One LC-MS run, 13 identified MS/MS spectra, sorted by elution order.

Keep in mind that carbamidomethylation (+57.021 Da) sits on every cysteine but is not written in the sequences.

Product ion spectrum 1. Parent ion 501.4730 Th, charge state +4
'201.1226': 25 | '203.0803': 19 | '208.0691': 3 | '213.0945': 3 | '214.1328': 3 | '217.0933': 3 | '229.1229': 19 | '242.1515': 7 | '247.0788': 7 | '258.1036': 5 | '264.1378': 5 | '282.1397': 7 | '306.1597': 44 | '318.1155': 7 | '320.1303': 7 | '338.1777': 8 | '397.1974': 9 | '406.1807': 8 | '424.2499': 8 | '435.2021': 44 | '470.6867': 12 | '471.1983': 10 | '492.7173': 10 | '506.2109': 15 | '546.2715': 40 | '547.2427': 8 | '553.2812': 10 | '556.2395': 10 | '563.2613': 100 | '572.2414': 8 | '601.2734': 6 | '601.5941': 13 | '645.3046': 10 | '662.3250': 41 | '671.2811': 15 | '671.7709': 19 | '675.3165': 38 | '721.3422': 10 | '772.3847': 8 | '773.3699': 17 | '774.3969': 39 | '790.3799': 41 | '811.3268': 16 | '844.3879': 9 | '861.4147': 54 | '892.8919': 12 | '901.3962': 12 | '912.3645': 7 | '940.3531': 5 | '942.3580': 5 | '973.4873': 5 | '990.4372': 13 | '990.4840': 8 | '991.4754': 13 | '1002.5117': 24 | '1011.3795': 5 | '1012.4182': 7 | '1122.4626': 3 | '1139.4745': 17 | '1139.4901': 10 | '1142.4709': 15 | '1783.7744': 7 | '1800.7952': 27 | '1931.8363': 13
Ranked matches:
1. AMDDEGRTHEAQVQEMR: almost certain, 99%
Assigned peaks:
306.1597 y2
435.2021 y3
563.2613 y4
662.3250 y5
790.3799 y6
861.4147 y7
990.4840 y8
721.3422 y12 2+
1800.7952 y15
1931.8363 y16
318.1155 b3
1142.4709 b10
671.2811 b12 2+
645.3046 y5-NH3
772.3847 y6-H2O
773.3699 y6-NH3
844.3879 y7-NH3
1783.7744 y15-NH3

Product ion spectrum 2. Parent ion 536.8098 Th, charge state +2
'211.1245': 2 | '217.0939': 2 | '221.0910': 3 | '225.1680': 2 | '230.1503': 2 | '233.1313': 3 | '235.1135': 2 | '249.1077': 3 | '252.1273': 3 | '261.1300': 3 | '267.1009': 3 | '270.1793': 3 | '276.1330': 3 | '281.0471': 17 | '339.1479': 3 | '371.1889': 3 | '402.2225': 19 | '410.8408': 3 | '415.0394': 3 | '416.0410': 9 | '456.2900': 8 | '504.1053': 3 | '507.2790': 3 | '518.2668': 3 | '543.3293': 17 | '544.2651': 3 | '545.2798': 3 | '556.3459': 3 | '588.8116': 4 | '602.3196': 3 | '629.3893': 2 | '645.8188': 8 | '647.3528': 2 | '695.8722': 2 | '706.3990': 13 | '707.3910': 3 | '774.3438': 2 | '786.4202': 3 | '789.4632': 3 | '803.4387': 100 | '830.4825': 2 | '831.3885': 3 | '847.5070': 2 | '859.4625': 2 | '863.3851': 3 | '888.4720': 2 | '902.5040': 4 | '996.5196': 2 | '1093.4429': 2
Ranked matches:
1. VAVPYSPAIR: almost certain, 99%
Assigned peaks:
456.2900 y4
543.3293 y5
803.4387 y7
402.2225 y7 2+
902.5040 y8
270.1793 b3
786.4202 y7-NH3

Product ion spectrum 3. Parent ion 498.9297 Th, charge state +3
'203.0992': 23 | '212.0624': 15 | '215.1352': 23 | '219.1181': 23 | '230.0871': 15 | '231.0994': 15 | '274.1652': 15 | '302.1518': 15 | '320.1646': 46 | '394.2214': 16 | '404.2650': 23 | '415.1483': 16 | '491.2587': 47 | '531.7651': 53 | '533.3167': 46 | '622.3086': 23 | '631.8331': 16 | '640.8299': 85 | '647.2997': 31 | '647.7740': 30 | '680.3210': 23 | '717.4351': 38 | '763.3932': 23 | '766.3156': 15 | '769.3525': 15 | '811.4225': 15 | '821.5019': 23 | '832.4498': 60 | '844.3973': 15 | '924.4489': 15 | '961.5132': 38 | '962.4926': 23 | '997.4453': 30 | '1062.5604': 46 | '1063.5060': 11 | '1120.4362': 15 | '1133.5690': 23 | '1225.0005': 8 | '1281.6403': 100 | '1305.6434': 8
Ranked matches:
1. TLFATEDALETRK: almost certain, 99%
Assigned peaks:
404.2650 y3
533.3167 y4
717.4351 y6
832.4498 y7
961.5132 y8
1062.5604 y9
531.7651 y9 2+
1133.5690 y10
640.8299 y11 2+
215.1352 b2
962.4926 b9
631.8331 y11-H2O 2+
302.1518 internal-FAT-H2O
320.1646 internal-FAT

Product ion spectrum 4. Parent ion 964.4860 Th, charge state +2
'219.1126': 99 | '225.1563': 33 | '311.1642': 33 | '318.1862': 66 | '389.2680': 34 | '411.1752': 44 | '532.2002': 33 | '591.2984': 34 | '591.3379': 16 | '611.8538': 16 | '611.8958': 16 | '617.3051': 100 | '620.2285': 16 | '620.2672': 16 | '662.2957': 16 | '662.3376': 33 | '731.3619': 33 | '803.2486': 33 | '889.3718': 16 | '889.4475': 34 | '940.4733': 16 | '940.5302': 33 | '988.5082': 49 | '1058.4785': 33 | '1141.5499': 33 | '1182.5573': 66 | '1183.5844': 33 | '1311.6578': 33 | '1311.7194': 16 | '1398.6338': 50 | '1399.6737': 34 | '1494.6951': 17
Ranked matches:
1. FAVVITDGHVTGNPCGGVK: highly likely, 90%
Assigned peaks:
617.3051 y6
731.3619 y7
1182.5573 y12
1398.6338 y14
219.1126 b2
318.1862 b3
940.4733 b9
1311.6578 b13
1494.6951 y15-NH3

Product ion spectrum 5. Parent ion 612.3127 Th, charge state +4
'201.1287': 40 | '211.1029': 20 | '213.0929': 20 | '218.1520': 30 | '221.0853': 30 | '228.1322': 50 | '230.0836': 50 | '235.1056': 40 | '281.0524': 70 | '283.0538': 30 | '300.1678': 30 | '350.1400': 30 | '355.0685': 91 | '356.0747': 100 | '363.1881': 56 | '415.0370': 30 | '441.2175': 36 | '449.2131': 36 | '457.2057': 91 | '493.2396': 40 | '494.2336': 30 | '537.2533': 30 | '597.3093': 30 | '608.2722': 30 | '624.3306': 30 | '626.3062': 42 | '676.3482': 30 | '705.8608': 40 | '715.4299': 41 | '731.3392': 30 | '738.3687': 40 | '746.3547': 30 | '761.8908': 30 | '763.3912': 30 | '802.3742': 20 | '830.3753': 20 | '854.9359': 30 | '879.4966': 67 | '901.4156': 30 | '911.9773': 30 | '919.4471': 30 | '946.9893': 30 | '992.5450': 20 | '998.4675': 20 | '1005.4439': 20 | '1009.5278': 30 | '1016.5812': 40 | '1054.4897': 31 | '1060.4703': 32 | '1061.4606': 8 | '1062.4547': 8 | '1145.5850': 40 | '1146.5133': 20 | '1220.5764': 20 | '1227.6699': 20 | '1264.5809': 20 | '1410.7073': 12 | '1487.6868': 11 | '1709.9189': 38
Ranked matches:
1. NIDNPAIADIYTEHPHQVTVAK: highly likely, 90%
Assigned peaks:
218.1520 y2
879.4966 y8
1016.5812 y9
1145.5850 y10
761.8908 y13 2+
854.9359 y15 2+
946.9893 y17 2+
228.1322 b2
457.2057 b4
738.3687 b7
901.4156 b16 2+
211.1029 b2-NH3
608.2722 b6-NH3

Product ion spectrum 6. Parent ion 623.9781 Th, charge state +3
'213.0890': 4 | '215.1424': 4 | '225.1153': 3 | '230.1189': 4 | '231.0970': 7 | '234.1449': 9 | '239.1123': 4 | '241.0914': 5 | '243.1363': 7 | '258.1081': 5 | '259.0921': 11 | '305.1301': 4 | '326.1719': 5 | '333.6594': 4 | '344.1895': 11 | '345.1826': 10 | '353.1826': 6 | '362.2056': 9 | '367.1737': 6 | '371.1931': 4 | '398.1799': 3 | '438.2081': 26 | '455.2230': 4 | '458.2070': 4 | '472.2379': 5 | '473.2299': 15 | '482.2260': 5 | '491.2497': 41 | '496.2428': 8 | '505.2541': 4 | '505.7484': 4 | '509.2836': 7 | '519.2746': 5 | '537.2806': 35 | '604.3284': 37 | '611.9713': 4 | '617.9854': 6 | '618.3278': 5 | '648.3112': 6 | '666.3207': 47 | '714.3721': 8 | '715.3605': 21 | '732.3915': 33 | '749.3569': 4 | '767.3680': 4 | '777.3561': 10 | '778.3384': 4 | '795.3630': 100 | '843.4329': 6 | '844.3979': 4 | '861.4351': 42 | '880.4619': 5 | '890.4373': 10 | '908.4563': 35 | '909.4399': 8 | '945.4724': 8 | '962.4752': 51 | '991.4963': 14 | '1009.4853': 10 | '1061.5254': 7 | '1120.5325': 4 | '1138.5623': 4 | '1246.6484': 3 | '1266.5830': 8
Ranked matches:
1. HTQAVEELTEQLEQSK: almost certain, 99%
Assigned peaks:
234.1449 y2
362.2056 y3
491.2497 y4
604.3284 y5
732.3915 y6
861.4351 y7
962.4752 y8
239.1123 b2
367.1737 b3
438.2081 b4
537.2806 b5
666.3207 b6
333.6594 b6 2+
795.3630 b7
398.1799 b7 2+
908.4563 b8
1009.4853 b9
505.2541 b9 2+
1266.5830 b11
344.1895 y3-H2O
345.1826 y3-NH3
473.2299 y4-H2O
714.3721 y6-H2O
715.3605 y6-NH3
843.4329 y7-H2O
844.3979 y7-NH3
519.2746 b5-H2O
648.3112 b6-H2O
777.3561 b7-H2O
778.3384 b7-NH3
890.4373 b8-H2O
991.4963 b9-H2O
496.2428 b9-H2O 2+
1120.5325 b10-H2O
509.2836 a5
767.3680 a7
617.9854 prec-H2O 3+
213.0890 internal-TE-H2O
231.0970 internal-TE
243.1363 internal-EL
258.1081 internal-EQ
259.0921 internal-EE
353.1826 internal-EQL-H2O
371.1931 internal-EQL
472.2379 internal-LTEQ

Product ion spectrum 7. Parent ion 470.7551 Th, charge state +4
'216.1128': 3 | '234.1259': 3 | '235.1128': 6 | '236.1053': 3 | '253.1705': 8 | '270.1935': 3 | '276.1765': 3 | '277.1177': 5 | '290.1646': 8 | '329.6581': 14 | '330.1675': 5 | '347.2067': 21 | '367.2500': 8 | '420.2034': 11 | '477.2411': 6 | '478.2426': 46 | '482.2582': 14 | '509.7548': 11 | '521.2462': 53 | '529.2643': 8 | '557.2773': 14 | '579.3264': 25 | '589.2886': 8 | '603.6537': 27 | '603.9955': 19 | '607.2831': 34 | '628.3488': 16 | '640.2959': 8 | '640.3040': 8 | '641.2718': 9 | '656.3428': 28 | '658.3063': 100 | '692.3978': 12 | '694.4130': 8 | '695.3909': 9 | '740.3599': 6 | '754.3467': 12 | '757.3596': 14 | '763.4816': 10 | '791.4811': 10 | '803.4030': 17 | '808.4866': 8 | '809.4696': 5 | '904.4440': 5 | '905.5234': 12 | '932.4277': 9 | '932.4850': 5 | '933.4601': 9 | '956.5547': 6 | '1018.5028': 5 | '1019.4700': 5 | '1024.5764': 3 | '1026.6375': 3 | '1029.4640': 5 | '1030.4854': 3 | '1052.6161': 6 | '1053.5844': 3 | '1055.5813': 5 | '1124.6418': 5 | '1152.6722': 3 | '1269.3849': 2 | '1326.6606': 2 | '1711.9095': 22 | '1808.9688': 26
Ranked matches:
1. APIRPDIVNFVHTNMR: highly likely, 90%
Assigned peaks:
420.2034 y3
521.2462 y4
658.3063 y5
329.6581 y5 2+
904.4440 y7
1018.5028 y8
509.7548 y8 2+
1711.9095 y14
1808.9688 y15
603.6537 y15 3+
640.2959 y5-H2O
641.2718 y5-NH3
740.3599 y6-NH3
579.3264 internal-PIRPD

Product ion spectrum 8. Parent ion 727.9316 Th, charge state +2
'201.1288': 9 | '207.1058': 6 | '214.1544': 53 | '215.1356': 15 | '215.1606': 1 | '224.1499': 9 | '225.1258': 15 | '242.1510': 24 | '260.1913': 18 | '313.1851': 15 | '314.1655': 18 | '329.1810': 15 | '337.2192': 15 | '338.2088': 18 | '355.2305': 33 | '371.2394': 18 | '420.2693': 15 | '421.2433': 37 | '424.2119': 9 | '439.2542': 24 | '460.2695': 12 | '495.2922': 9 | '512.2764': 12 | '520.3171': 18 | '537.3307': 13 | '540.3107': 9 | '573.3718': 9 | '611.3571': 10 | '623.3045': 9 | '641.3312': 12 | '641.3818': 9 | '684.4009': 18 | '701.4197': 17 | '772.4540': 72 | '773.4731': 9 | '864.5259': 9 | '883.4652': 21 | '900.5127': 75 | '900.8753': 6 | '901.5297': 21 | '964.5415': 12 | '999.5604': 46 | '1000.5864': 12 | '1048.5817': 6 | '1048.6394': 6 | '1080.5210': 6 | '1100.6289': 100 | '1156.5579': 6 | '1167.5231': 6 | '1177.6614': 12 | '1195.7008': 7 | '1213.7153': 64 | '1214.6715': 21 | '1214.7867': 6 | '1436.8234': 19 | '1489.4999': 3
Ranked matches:
1. QLLTVQAQLAEIK: almost certain, 99%
Assigned peaks:
460.2695 y4
701.4197 y6
772.4540 y7
900.5127 y8
1100.6289 y10
1213.7153 y11
242.1510 b2
355.2305 b3
684.4009 y6-NH3
1195.7008 y11-H2O
225.1258 b2-NH3
337.2192 b3-H2O
338.2088 b3-NH3
439.2542 b4-NH3
537.3307 b5-H2O
1177.6614 b11-H2O
214.1544 a2
313.1851 internal-AQL
329.1810 internal-TVQ

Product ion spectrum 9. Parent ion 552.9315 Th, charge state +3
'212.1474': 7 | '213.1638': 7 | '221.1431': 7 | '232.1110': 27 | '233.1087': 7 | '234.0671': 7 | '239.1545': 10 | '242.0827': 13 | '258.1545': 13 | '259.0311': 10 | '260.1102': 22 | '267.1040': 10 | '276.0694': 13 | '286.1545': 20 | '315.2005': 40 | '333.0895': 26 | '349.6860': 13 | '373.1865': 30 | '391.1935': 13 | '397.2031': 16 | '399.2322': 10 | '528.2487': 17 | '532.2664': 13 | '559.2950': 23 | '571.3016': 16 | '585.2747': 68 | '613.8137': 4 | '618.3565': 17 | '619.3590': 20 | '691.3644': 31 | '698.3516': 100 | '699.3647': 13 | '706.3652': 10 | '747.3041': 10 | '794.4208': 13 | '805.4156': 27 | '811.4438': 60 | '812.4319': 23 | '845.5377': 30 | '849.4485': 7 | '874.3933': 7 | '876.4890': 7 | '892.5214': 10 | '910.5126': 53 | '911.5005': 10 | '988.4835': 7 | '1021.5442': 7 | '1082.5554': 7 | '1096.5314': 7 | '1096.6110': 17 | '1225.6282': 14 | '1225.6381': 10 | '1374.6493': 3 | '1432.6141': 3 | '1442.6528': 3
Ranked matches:
1. DCGVEWVILGHSER: almost certain, 99%
Assigned peaks:
391.1935 y3
528.2487 y4
585.2747 y5
698.3516 y6
349.6860 y6 2+
811.4438 y7
910.5126 y8
1096.6110 y9
1225.6282 y10
691.3644 y12 2+
276.0694 b2
333.0895 b3
286.1545 y2-H2O
373.1865 y3-H2O
794.4208 y7-NH3

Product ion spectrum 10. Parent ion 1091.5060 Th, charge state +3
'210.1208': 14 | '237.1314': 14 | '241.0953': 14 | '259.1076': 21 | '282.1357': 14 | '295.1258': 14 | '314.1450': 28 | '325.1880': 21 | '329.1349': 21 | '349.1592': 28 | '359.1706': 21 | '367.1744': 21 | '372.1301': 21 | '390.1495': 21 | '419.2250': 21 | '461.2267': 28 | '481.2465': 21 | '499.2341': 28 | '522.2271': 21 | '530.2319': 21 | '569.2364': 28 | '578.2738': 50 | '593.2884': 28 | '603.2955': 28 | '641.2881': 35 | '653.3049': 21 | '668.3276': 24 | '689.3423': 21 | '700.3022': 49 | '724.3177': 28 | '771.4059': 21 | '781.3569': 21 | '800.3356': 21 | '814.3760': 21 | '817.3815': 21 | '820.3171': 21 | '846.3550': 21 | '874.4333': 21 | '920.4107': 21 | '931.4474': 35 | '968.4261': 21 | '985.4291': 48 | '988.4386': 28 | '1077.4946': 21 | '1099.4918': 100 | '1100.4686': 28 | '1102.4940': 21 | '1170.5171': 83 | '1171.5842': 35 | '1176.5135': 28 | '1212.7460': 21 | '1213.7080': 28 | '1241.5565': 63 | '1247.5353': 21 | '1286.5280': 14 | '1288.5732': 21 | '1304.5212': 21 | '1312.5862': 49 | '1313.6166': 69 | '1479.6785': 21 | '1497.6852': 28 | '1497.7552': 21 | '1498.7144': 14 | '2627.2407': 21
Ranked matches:
1. VSGGGMGTGIGGGMGAGMGGLINAAAAGGGGGHVMGNEK: highly likely, 90%
Assigned peaks:
814.3760 y7
985.4291 y10
1099.4918 y12
1170.5171 y13
1241.5565 y14
1312.5862 y15
1497.6852 y17
1077.4946 y25 2+
1313.6166 y31 2+
817.3815 b10
931.4474 b12
988.4386 b13
1176.5135 b15
1247.5353 b16
968.4261 y10-NH3
1479.6785 y17-H2O
1286.5280 b17-H2O
359.1706 internal-MGGL

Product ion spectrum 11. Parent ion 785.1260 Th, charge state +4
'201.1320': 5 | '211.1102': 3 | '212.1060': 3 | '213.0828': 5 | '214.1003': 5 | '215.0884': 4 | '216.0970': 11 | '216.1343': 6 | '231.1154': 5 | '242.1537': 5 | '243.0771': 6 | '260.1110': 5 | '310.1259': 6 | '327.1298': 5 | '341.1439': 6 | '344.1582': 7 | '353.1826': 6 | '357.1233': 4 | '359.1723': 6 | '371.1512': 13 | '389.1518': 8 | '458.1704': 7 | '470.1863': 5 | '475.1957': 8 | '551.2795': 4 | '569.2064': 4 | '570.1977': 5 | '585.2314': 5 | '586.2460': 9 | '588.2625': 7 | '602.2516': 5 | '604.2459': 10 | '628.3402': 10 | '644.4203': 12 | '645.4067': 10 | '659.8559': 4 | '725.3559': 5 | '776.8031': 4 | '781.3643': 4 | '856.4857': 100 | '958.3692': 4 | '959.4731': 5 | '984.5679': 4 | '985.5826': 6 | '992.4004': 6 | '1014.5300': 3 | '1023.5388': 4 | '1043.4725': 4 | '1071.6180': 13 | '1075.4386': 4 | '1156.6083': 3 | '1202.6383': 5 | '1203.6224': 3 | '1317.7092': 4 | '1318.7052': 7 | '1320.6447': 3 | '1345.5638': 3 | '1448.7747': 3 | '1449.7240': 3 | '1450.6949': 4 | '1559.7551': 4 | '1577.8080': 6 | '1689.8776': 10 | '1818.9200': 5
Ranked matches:
1. EMQSQMQETQVQIQMDMSKPDLTAALR: highly likely, 90%
Assigned peaks:
644.4203 y6
856.4857 y8
984.5679 y9
1071.6180 y10
1202.6383 y11
1317.7092 y12
1689.8776 y15
389.1518 b3
604.2459 b5
992.4004 b8
1559.7551 y14-NH3
1014.5300 y18-NH3 2+
243.0771 b2-H2O
458.1704 b4-H2O
1075.4386 b9-H2O
216.1343 internal-SK
242.1537 internal-QI
344.1582 internal-QSQ

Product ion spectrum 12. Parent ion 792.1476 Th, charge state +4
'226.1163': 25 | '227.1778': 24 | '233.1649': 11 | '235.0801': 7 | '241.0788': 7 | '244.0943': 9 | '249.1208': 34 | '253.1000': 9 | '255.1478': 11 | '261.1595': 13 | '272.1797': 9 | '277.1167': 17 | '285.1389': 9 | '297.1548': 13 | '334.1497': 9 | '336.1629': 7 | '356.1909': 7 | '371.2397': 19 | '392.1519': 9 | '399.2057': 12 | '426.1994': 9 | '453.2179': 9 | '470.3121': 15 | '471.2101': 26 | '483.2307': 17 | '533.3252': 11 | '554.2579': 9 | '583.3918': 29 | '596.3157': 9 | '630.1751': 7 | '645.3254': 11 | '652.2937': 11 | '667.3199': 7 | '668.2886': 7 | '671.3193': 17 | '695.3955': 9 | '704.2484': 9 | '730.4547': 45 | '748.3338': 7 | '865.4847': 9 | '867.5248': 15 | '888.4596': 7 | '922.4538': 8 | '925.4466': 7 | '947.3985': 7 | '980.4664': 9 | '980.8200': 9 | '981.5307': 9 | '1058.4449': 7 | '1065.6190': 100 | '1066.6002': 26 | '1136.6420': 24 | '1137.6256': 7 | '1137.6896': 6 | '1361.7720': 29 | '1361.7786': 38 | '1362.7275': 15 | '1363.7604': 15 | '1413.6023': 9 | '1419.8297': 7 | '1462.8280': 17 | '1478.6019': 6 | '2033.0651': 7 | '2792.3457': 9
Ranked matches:
1. ILFEDDQCIAFHDVTPQAPTHFLVVPR: highly likely, 90%
Assigned peaks:
371.2397 y3
470.3121 y4
583.3918 y5
730.4547 y6
867.5248 y7
1065.6190 y9
1136.6420 y10
1361.7720 y12
1462.8280 y13
2792.3457 y24
980.4664 y25 3+
227.1778 b2
255.1478 y2-NH3
297.1548 internal-PQA
596.3157 internal-PTHFL

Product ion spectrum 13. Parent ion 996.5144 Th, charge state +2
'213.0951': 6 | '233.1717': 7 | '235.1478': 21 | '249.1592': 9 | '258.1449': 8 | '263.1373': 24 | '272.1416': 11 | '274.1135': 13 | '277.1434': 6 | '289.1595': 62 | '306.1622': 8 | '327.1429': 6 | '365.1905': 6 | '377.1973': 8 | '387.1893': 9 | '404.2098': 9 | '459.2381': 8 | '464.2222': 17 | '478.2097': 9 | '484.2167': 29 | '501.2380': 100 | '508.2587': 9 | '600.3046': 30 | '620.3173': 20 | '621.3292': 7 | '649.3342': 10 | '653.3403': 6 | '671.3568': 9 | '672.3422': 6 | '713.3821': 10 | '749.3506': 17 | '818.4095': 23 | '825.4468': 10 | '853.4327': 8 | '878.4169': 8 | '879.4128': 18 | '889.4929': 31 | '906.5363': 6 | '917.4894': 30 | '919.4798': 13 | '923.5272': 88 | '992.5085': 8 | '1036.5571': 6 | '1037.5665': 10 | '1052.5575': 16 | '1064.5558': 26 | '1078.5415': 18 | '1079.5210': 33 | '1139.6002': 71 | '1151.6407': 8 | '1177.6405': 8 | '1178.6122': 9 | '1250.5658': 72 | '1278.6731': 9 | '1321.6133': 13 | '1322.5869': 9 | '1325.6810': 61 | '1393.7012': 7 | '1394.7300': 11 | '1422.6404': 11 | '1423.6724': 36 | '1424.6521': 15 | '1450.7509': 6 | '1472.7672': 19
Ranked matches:
1. VYIGSFWSEPLLVPDNR: almost certain, 99%
Assigned peaks:
289.1595 y2
501.2380 y4
600.3046 y5
713.3821 y6
923.5272 y8
1052.5575 y9
1139.6002 y10
1325.6810 y11
1472.7672 y12
263.1373 b2
853.4327 b7
484.2167 y4-NH3
649.3342 b6-H2O
258.1449 internal-IGS

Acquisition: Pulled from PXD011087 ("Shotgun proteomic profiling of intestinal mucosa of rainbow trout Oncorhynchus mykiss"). The biological source of the sample is Oncorhynchus mykiss. Experimental condition: material: posterior intestinal mucosa; treatment: mock exposure (sterile tryptic soya broth); time: 3 days post exposure; extract: FASP tryptic digest. The sample was digested using trypsin. Mass spectrometer: TripleTOF 5600.